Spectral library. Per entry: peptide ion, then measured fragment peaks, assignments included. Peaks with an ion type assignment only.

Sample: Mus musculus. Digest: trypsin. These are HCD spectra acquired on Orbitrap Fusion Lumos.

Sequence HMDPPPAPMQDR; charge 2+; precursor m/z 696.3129
175.120:3 y1
241.112:5 a2
269.106:23 b2
366.123:25 b3-H2O
384.133:33 b3
456.218:8 y8^2
481.188:2 b4
504.749:9 y9^2
646.297:3 y5
746.331:2 b7
814.390:10 y7
911.427:10 y8
990.477:2 y9-H2O
991.472:4 y9-NH3
1008.493:100 y9
1123.521:6 y10
1254.570:2 y11
Confidence: 0.99

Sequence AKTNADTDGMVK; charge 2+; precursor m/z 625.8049
129.102:100 y1-H2O
130.086:7 y1-NH3
147.113:19 y1
183.113:5 b2-NH3
200.139:50 b2
216.096:3 internal-TN
246.182:10 y2
283.174:5 b3-H2O
301.188:9 b3
398.203:4 b4-NH3
415.235:4 b4
434.242:21 y4
503.216:4 b10^2
549.270:7 y5
581.776:4 y11-NH3^2
590.289:16 y11^2
601.298:4 b6
616.798:24 precursor-H2O^2
650.319:19 y6
765.349:18 y7
817.364:4 b8
836.379:25 y8
874.394:7 b9
933.392:4 y9-NH3
950.427:31 y9
987.405:4 b10-H2O
1005.427:12 b10
1033.465:18 y10-H2O
1051.474:95 y10
1086.481:3 b11-H2O
1104.497:7 b11
Confidence: 0.99